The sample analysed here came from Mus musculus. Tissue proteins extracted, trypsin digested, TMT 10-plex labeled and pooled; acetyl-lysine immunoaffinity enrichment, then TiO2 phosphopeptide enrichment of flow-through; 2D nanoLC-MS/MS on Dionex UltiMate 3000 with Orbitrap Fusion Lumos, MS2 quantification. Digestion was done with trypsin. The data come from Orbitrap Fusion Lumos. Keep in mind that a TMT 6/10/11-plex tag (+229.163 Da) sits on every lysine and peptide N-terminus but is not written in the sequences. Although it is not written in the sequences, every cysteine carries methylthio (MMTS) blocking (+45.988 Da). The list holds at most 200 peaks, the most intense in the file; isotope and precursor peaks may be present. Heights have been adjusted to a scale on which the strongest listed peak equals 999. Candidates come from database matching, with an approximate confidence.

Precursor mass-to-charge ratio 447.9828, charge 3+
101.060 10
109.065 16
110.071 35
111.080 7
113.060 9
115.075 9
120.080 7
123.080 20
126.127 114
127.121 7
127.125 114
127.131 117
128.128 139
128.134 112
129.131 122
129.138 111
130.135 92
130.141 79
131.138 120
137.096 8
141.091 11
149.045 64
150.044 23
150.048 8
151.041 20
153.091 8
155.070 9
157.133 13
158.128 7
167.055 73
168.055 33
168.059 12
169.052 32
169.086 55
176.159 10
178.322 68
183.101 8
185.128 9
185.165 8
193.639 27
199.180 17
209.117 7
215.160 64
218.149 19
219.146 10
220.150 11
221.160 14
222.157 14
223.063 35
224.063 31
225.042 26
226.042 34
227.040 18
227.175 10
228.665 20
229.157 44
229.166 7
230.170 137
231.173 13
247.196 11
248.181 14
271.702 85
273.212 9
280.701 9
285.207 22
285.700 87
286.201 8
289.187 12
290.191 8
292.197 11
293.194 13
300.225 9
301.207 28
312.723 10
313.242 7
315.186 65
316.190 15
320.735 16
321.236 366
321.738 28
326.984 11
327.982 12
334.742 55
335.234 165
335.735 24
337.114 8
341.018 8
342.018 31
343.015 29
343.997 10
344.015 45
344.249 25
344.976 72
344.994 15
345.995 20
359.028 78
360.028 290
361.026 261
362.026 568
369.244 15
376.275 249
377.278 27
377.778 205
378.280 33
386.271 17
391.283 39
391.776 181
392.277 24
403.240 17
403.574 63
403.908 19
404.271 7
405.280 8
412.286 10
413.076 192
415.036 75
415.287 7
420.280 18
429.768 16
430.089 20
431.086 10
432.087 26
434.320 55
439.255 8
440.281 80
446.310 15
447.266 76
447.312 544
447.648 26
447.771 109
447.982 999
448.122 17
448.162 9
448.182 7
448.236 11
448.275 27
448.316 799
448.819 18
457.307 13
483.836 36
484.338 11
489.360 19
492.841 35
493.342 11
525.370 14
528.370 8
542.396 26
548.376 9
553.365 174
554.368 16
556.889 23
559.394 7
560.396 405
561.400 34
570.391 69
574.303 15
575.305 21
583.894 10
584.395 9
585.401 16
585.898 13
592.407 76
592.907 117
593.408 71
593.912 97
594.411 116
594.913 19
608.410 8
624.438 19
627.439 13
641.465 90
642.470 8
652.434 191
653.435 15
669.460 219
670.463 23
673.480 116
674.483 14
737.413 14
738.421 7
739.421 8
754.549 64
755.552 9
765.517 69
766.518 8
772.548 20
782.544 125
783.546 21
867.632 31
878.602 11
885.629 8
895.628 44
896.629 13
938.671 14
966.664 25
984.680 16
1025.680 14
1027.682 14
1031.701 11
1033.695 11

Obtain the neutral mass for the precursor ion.
1340.927 Da, which is the difference m/z − 1.00728 multiplied by 3.

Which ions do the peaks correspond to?
m/z 447.982: parent^3
m/z 560.396: y3
m/z 376.275: y1
m/z 669.460: b4
m/z 652.434: b4-NH3
m/z 391.776: b5^2
m/z 553.365: b3-NH3
m/z 335.234: b4^2
m/z 128.128: tag reporter
m/z 230.170: cleaved tag
m/z 782.544: b5
m/z 129.131: tag reporter
m/z 131.138: tag reporter
m/z 127.131: tag reporter
m/z 673.480: y4
m/z 126.127: tag reporter
m/z 127.125: tag reporter
m/z 128.134: tag reporter
m/z 129.138: tag reporter
m/z 130.135: tag reporter
m/z 641.465: a4
m/z 285.700: b3^2
m/z 440.281: b2-NH3
m/z 130.141: tag reporter
m/z 570.391: b3
m/z 765.517: b5-NH3
m/z 754.549: a5
m/z 229.157: b2^2
m/z 895.628: b6
m/z 483.836: b7^2
m/z 561.400: y3 M+1
m/z 867.632: a6
m/z 377.278: y1 M+1
m/z 193.639: b1^2
m/z 542.396: a3
m/z 966.664: b7
m/z 335.735: b4^2 M+1
m/z 392.277: b5^2 M+1
m/z 670.463: b4 M+1
m/z 783.546: b5 M+1
m/z 772.548: y5
m/z 386.271: b1
m/z 554.368: b3-NH3 M+1
m/z 653.435: b4-NH3 M+1
m/z 674.483: y4 M+1
m/z 938.671: a7
m/z 231.173: cleaved tag M+1
m/z 896.629: b6 M+1
m/z 457.307: b2
m/z 220.150: b2-H2O^2
m/z 878.602: b6-NH3
m/z 484.338: b7^2 M+1
m/z 280.701: y3^2
m/z 755.552: a5 M+1
m/z 286.201: b3^2 M+1
m/z 885.629: y6
m/z 642.470: a4 M+1
m/z 766.518: b5-NH3 M+1
m/z 127.121: tag reporter

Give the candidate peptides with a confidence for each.
RALVILAK
Reliability: 99%

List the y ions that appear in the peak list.
y1, y3, y4, y5 and y6.

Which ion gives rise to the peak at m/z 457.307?
The signal at m/z 457.307 is annotated b2: the first 2 residues (RA), charge 1+.

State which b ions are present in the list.
b1, b2, b3, b4, b5, b6 and b7.

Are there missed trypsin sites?
1 skipped, after R1.